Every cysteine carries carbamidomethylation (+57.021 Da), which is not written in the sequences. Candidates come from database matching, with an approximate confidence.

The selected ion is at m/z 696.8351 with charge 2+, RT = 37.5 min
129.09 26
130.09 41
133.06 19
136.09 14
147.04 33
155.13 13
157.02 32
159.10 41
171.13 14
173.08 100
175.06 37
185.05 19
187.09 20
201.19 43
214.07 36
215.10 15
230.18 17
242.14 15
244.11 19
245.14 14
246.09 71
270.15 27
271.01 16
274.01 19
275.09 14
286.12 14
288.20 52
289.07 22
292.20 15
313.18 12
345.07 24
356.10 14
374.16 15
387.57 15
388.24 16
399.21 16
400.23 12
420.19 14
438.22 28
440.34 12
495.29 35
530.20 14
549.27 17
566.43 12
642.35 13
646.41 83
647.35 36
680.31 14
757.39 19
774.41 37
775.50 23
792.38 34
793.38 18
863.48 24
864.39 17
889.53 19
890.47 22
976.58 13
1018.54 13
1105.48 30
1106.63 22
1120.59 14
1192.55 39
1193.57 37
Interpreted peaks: 157.02 -> y1-18; 175.06 -> y1; 270.15 -> b2-18 or y2-18; 288.20 -> y2 or b2; 399.21 -> b3-18; 530.20 -> b4; 792.38 -> y7; 793.38 -> y7 M+1; 863.48 -> y8; 864.39 -> y8 M+1; 976.58 -> y9; 1105.48 -> b10 or y10
Proposed sequence: WTELAGCTADLR
Est. probability: 0.99
PTMs: only the fixed ones; Molecular formula: C59H93N17O20S; Precursor mass error: +3.8 ppm; Explained intensity: 20%; Stretches of unproven order: W1-E3, G6-L11

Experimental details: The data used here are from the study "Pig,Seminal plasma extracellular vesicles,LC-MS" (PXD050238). Taxonomy: Sus scrofa domesticus. Extracellular vesicles isolated from seminal plasma by differential ultracentrifugation and 0.22 µm filtration; lysed in 8 M urea, reduced, alkylated, trypsin-digested by FASP; C18 nano-LC with 12-step separation on Orbitrap Fusion, data-dependent MS/MS. Sample conditions: strain: Yorkshire; material: seminal plasma extracellular vesicles; extract: ultracentrifugation-isolated vesicles, urea lysis, FASP trypsin digest. The protease here was trypsin. Tandem mass spectra were obtained on Orbitrap Fusion by means of HCD fragmentation. Low-resolution MS/MS; allow 0.5 m/z on fragment masses.